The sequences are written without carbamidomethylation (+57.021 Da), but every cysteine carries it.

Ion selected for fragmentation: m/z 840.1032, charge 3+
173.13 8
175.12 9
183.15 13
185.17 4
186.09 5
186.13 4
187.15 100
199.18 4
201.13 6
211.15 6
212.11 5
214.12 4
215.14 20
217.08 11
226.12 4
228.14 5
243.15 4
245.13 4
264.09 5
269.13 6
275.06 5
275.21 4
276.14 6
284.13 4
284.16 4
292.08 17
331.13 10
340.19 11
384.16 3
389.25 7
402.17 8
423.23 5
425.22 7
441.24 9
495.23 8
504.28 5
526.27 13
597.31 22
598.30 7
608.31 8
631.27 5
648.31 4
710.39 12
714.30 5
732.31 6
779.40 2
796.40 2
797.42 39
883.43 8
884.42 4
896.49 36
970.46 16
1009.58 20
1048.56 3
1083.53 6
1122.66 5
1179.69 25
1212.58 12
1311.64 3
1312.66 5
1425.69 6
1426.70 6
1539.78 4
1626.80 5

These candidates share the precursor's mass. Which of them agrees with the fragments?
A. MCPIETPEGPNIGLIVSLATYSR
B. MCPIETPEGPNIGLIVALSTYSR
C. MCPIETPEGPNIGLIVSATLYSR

A, MCPIETPEGPNIGLIVSLATYSR. Looking at matched b and y ions, we get 13 for A, 11 for B and 11 for C.

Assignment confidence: 0.99
Interpreted peaks: y1 at 175.12 | y2-NH3 at 245.13 | a2 at 264.09 | internal GPN at 269.13 | internal PEG at 284.13 | b2 at 292.08 | internal PIE at 340.19 | y3 at 425.22 | internal PIET at 441.24 | internal PEGPN at 495.23 | y4 at 526.27 | y5 at 597.31 | internal PEGPNI at 608.31 | b5 at 631.27 | y6 at 710.39 | b6-H2O at 714.30 | b6 at 732.31 | y7 at 797.42 | y8 at 896.49 | y9 at 1009.58 | y10 at 1122.66 | y11 at 1179.69